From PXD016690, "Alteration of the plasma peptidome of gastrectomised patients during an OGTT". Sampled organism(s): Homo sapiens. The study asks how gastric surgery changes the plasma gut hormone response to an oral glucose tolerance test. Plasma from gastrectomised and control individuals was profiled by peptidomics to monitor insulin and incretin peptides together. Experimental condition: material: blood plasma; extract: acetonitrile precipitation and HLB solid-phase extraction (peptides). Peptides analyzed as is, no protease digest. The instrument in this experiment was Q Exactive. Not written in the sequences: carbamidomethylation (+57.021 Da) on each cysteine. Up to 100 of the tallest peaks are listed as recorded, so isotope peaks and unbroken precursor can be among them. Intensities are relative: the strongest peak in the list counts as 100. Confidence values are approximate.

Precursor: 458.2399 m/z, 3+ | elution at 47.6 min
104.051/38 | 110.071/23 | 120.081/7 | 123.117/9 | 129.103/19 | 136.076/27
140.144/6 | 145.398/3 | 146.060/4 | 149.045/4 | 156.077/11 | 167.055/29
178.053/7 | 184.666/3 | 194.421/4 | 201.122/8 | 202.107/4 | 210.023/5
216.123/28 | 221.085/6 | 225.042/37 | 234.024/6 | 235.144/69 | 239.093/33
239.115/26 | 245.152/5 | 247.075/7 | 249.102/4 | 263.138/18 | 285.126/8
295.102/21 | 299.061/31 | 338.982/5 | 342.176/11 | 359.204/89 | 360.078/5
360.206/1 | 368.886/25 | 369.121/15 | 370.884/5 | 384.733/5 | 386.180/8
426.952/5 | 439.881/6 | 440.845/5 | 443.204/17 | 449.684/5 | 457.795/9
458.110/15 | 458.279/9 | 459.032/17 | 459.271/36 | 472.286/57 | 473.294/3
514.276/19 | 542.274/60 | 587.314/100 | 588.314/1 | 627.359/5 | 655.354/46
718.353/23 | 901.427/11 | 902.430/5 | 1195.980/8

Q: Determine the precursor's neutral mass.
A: 1371.698 Da, where the mass equals 3 times (m/z − 1.00728).

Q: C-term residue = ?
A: Serine, written S.

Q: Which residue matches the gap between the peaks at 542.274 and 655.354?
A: A difference of 113.080 is observed; it matches leucine or isoleucine (L/I), residue mass 113.084.

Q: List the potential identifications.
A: THFGVLMDLPRS
Match confidence: confident, 99%

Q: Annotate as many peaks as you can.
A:
y5	587.314
y3	359.204
b5	542.274
y4	472.286
b6	655.354
Imm-M	104.051
b2	239.115
y6	718.353
Imm-H	110.071
a5	514.276
b4	443.204
b8	901.427
y3-NH3	342.176
b3	386.180
Imm-F	120.081
internal MD	247.075
a6	627.359
b8 iso1	902.430
y4 iso1	473.294
y3 iso1	360.206
y5 iso1	588.314

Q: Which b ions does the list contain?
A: b2, b3, b4, b5, b6 and b8.

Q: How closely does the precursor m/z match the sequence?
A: Error in ppm: +0.7 (calculated m/z 458.2396).

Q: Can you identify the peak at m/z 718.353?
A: For m/z 718.353, the assignment is y6: the last 6 residues (MDLPRS), charge 1+.